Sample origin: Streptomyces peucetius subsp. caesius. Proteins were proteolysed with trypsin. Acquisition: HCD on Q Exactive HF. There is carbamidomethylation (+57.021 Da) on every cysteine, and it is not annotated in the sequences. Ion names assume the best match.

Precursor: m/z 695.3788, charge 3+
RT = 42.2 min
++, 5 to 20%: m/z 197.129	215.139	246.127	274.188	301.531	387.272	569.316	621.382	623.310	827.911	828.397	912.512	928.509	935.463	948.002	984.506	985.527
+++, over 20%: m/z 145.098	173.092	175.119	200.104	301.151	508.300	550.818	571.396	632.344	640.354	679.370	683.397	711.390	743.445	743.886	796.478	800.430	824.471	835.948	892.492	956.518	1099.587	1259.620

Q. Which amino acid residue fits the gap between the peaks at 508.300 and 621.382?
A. Delta = 113.082; match: leucine or isoleucine (L/I) (residue mass 113.084).

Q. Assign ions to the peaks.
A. y1 +R = 175.119, y4 +PVH = 508.300, y5 +I = 621.382, y8++ +RHW = 550.818, y11++ +AAD = 679.370, y12++ +E = 743.886, y13++ +L = 800.430, y14++ +A = 835.948, y15++ +L = 892.492, y16++ +Q = 956.518, b2 +TA = 173.092, b3 +Q = 301.151, b10 = 984.506, y16-NH3++ = 948.002, a2 = 145.098, PV internal = 197.129, AQ internal = 200.104

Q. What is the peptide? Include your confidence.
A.
1. TAQLALEAADRHWIPVHR | very strong